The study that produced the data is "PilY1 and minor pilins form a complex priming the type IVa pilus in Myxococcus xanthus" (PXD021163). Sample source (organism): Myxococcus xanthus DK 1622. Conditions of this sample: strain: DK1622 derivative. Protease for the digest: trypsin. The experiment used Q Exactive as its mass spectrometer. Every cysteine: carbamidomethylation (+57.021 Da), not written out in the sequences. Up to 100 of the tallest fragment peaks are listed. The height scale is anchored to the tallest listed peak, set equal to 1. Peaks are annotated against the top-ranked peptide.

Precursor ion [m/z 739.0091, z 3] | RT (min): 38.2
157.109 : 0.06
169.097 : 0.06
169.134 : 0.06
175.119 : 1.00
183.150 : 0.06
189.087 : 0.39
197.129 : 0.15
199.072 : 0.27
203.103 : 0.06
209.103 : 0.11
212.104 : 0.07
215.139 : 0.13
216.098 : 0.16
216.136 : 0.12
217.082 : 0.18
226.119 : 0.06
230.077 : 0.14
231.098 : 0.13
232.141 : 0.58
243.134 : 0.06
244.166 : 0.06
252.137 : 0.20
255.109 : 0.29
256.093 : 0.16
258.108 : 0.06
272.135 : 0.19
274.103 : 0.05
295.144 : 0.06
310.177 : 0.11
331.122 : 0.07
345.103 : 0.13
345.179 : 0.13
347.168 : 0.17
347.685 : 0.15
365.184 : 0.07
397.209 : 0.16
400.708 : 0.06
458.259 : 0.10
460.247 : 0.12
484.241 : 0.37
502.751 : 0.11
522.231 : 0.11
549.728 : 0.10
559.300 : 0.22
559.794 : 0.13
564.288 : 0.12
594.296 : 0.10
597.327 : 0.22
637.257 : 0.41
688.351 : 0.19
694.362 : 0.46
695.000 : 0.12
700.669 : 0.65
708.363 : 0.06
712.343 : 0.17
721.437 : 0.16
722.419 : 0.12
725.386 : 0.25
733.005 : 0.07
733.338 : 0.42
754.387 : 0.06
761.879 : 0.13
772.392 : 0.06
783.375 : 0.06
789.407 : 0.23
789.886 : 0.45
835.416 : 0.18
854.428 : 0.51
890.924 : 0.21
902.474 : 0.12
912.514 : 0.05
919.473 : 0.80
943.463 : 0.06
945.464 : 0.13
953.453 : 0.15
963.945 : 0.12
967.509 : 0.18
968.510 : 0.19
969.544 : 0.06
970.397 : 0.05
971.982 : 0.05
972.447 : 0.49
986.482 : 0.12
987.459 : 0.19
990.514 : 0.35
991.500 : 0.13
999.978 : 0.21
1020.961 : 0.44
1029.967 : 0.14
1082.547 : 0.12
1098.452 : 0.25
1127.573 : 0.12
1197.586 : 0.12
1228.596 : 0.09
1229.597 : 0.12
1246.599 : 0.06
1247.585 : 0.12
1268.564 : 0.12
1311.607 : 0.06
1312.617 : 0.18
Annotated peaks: 175.119 is y1, 347.168 is y3, 252.137 is y4 2+, 365.184 is y6 2+, 400.708 is y7 2+, 502.751 is y9 2+, 559.300 is y10 2+, 1246.599 is y11, 789.886 is y14 2+, 890.924 is y16 2+, 972.447 is y17 2+, 700.669 is y18 3+, 272.135 is b2, 522.231 is b4, 637.257 is b5, 1098.452 is b9, 549.728 is b9 2+, 1268.564 is b11, 1020.961 is b18 2+, 157.109 is y1-H2O, 712.343 is y6-NH3, 783.375 is y7-NH3, 986.482 is y9-H2O, 987.459 is y9-NH3, 1228.596 is y11-H2O, 1229.597 is y11-NH3, 963.945 is y17-NH3 2+, 255.109 is b2-NH3, 733.005 is precursor-H2O 3+, 733.338 is precursor-NH3 3+
Best candidate: DRYSDFANEIGFAPERGN[Deamidated]R
Posterior probability: 0.98
Other candidates: -
Molecular formula: C95H139N29O33 | Monoisotopic mass: 2214.0090 Da | Mass error: -1.6 ppm | Share of listed intensity explained: 39% | Cleavages seen: 14 of 18 | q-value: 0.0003 | From protein: Type IV major pilin protein PilA (pilA, Q59589) | Position in protein: 67-85 | Measured neutral mass: 2214.005 Da